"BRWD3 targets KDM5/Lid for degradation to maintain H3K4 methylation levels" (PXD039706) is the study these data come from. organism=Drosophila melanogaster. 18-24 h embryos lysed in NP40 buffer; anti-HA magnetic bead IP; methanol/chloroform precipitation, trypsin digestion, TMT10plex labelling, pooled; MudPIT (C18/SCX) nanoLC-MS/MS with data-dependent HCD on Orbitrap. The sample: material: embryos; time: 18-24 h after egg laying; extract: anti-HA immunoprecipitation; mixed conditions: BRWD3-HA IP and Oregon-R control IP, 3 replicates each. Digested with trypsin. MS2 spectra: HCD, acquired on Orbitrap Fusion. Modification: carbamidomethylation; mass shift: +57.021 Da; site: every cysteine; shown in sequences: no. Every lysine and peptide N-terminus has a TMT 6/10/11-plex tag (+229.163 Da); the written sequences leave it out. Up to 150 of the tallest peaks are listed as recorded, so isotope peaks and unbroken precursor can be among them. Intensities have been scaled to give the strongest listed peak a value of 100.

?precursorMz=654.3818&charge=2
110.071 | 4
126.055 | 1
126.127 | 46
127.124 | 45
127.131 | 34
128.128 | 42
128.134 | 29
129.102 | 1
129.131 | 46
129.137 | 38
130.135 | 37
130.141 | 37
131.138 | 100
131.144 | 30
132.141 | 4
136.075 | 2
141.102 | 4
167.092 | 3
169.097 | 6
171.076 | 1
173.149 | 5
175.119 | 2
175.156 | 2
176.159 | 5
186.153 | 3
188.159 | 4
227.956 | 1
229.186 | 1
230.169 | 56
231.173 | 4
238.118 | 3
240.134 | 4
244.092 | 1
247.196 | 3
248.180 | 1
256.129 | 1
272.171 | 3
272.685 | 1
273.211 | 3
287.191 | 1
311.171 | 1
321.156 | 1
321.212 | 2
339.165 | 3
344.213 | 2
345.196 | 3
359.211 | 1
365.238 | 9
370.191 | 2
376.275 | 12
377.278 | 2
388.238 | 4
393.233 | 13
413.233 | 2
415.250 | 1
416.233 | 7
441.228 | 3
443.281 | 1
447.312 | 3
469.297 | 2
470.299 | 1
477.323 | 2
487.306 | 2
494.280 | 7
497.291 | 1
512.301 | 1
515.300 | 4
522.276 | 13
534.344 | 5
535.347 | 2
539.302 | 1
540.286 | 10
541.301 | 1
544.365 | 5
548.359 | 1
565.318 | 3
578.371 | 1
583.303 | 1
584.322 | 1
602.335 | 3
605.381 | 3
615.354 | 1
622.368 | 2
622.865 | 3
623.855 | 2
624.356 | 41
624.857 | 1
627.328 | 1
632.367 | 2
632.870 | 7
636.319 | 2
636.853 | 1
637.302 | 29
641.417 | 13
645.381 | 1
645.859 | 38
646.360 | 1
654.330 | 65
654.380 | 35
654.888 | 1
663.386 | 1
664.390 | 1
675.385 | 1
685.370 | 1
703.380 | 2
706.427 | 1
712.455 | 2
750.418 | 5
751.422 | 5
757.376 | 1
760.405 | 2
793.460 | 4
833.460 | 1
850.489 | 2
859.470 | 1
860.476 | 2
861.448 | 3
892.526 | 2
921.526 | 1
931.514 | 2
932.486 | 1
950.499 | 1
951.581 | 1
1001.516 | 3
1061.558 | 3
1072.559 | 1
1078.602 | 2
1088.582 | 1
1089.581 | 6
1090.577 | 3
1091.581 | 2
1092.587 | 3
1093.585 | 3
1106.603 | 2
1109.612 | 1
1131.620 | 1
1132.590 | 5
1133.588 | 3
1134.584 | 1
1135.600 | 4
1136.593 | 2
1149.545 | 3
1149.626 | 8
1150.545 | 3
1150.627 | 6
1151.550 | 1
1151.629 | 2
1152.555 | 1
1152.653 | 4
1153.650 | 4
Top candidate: GEVSTGTAK
Conf.: 99%
Modified residues: only the fixed ones; Theoretical neutral mass: 1306.7498 Da; Mass error: -0.6 ppm; Precursor neutral mass: 1306.749 Da; Residues whose order the peaks leave open: none
Peak annotations: tag reporter = 126.127 | tag reporter = 127.124 | tag reporter = 127.131 | tag reporter = 128.128 | tag reporter = 128.134 | tag reporter = 129.131 | tag reporter = 129.137 | tag reporter = 130.135 | tag reporter = 130.141 | tag reporter = 131.138 | tag reporter = 131.144 | tag reporter+i = 132.141 | cleaved tag = 230.169 | cleaved tag+i = 231.173 | b1 = 287.191 | y1 = 376.275 | y1+i = 377.278 | a2 = 388.238 | b2 = 416.233 | y2 = 447.312 | a3 = 487.306 | b3-18 = 497.291 | b3 = 515.300 | y3 = 548.359 | b4-18 = 584.322 | b4 = 602.335 | y4 = 605.381 | precursor-18^2 = 645.381 | precursor^2 = 654.380 | a5 = 675.385 | b5-18 = 685.370 | b5 = 703.380 | y5 = 706.427 | b6 = 760.405 | y6 = 793.460 | b7 = 861.448 | y7 = 892.526 | b8 = 932.486